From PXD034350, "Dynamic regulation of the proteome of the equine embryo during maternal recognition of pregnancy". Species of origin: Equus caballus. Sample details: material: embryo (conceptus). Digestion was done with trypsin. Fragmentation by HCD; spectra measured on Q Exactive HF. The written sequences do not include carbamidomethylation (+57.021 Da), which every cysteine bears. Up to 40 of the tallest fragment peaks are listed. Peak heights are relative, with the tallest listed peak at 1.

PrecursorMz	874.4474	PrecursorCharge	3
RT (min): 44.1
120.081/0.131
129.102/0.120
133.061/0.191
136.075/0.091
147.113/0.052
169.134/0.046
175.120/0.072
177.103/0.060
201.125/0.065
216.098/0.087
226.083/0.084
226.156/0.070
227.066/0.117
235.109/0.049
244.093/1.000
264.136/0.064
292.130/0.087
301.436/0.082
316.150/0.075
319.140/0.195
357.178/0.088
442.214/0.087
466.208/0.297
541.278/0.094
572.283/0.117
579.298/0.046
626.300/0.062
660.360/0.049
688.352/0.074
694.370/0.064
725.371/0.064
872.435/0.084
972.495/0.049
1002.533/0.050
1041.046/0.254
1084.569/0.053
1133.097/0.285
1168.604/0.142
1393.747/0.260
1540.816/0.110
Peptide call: no peptide assigned